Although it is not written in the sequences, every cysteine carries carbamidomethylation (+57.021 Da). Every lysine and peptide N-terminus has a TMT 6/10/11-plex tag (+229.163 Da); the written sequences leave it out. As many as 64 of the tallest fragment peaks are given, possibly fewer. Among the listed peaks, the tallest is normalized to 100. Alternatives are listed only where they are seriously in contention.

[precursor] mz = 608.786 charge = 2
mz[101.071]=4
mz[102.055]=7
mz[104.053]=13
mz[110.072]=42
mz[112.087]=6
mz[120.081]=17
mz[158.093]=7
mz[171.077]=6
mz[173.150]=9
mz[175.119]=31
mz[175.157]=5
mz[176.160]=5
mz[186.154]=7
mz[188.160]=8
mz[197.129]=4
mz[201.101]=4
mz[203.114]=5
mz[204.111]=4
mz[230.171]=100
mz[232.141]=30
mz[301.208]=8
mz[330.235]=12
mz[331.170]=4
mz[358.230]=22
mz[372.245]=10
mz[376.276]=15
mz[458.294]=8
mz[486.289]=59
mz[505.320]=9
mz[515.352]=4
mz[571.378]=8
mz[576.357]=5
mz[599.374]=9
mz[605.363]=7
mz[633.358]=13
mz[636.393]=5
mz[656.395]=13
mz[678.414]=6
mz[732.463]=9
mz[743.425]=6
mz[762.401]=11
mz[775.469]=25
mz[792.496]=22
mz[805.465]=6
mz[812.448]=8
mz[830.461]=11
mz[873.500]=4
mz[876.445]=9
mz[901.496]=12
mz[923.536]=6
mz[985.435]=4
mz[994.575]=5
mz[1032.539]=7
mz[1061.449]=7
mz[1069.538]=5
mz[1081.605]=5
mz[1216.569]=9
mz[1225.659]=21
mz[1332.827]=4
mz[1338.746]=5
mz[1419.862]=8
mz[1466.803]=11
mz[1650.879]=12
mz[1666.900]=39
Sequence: TFCTMDGR (confidence 90%)
Mods: only the fixed ones; Monoisotopic mass: 1215.5579 Da; Explained intensity: 27%; Backbone bonds with an ion: 2 of 7; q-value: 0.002; Taxon: Homo sapiens; Measured neutral mass: 1215.557 Da
Fragment annotation:
- 175.119: y1 +R
- 232.141: y2 +G
- 985.435: b6
- 158.093: y1-17
- 1216.569: precursor
- 104.053: imm. M
- 112.087: imm. R-17
- 120.081: imm. F
- 230.171: intact tag

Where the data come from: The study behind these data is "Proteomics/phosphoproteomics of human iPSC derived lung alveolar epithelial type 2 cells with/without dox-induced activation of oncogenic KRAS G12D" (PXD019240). Sample organism: Homo sapiens. Conditions of this sample: strain: iPSC line with NKX2-1 GFP and SFTPC tdTomato reporters; material: iPSC-derived alveolar epithelial type 2 cells; genotype: doxycycline-inducible KRAS G12D in AAVS1; extract: whole proteome; tmt mix: doxycycline vs vehicle. The proteins underwent trypsin digestion. The measurements were made on Q Exactive HF-X. Fragments with a clear isotope pattern were recalculated as singly charged ions.